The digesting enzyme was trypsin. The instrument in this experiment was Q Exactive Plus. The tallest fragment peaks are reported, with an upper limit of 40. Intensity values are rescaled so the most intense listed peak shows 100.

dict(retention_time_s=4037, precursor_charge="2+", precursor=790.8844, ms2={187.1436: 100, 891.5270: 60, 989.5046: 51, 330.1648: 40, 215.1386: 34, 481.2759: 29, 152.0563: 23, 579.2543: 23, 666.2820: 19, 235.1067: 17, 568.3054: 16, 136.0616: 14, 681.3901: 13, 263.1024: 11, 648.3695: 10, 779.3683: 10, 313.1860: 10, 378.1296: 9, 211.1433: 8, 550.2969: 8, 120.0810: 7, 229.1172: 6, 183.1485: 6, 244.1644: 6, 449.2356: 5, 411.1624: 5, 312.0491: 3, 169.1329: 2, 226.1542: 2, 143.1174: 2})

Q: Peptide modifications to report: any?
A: Yes, this peptide has phosphorylation on S12.

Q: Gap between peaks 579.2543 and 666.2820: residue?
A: Subtraction gives 87.0277, which matches the residue mass of serine (S) (87.0320).

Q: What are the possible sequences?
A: TLDFDPLLSPAS[Phospho]PK (0.99)

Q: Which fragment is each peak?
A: 244.16 [y2]; 411.16 [y3]; 579.25 [y5]; 666.28 [y6]; 779.37 [y7]; 989.50 [y9]; 215.14 [b2]; 330.16 [b3]; 226.15 [y2-H2O]; 313.19 [y3-H3PO4]; 481.28 [y5-H3PO4]; 568.31 [y6-H3PO4]; 681.39 [y7-H3PO4]; 891.53 [y9-H3PO4]; 187.14 [a2]; 183.15 [internal-PL-CO]; 211.14 [internal-PL]; 229.12 [internal-LD]; 235.11 [internal-DF-CO]; 263.10 [internal-DF]; 378.13 [internal-DFD]; 120.08 [imm(F)]

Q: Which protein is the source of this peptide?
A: Akirin-2 (AKIRIN2, Q53H80), residues 10 to 23.

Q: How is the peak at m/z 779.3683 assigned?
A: Ion: y7. m/z: 779.3683. Corresponds to the last 7 residues (LSPASPK), charge 1+.

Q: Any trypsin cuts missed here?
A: No, none.